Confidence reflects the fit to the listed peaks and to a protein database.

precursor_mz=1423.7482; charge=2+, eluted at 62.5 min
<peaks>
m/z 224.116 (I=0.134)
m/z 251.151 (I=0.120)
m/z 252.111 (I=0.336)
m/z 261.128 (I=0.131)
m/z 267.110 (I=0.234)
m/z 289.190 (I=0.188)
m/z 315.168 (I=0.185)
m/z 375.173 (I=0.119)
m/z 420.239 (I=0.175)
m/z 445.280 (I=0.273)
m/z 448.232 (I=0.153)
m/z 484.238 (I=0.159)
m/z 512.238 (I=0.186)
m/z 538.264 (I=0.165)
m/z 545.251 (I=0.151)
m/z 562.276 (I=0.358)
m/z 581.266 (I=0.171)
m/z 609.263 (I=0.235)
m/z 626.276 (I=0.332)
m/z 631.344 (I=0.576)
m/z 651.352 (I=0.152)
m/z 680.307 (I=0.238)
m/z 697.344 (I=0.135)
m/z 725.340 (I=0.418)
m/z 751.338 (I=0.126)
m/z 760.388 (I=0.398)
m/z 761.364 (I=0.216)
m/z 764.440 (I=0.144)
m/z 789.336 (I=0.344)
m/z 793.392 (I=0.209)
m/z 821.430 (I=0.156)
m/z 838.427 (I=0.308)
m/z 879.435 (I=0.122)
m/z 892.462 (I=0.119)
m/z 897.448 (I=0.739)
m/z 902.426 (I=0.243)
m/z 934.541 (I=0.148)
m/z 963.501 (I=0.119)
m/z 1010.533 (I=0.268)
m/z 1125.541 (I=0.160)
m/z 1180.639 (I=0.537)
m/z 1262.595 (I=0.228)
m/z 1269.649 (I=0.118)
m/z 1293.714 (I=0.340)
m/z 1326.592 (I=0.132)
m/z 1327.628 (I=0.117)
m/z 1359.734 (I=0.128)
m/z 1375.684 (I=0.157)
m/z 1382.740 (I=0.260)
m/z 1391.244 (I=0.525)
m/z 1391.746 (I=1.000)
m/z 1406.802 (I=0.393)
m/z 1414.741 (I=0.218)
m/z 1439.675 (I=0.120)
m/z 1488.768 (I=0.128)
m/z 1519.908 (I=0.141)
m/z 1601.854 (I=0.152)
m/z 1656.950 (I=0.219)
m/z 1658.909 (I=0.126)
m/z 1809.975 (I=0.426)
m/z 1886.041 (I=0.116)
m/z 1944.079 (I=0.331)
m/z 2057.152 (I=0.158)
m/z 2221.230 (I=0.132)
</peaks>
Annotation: int(NH-CO) at 224.116, int(HI) at 251.151, int(NH) at 252.111, b2 at 261.128, int(EH) at 267.110, y3 at 289.190, b3 at 375.173, y5 at 445.280, b4-CH4SO at 448.232, a4 at 484.238, b4 at 512.238, b5-CH4SO at 562.276, b5 at 626.276, y7 at 631.344, b6-CH4SO at 725.340, y8 at 760.388, b6 at 789.336, b7-CH4SO at 838.427, y9-H2O at 879.435, y9 at 897.448, b7 at 902.426, y10 at 1010.533, b10-CH4SO at 1125.541, y12 at 1180.639, b11-CH4SO at 1262.595, y13 at 1293.714, b11 at 1326.592, b12-CH4SO at 1375.684, parent-CH4SO++ at 1391.244, parent-CH4SO++ isotope at 1391.746, y14 at 1406.802, parent-NH3++ at 1414.741, b12 at 1439.675, b13-CH4SO at 1488.768, y15 at 1519.908, b14-CH4SO at 1601.854, y16 at 1656.950, y19 at 1944.079, y20 at 2057.152
ID: M[Oxidation]LNHNYIGTEHILLGLIHEGEGVAAK at M+1
How sure: 99%
Molecular formula: C126H201N35O38S
Matched intensity: 72%
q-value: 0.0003

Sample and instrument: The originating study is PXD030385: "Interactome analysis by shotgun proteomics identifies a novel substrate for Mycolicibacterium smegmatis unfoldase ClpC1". The specimen is from Mycolicibacterium smegmatis MC2 155. Anti-FLAG co-IP, SDS-PAGE, in-gel DTT/iodoacetamide and trypsin digestion, C18 desalting; Ultimate 3000 nano-LC, 150-min gradient, Q Exactive Orbitrap, data-dependent top10 HCD. Recorded for this sample: strain: MC2155; treatment: anti-FLAG co-immunoprecipitation. The digesting enzyme was trypsin. Acquired on Q Exactive.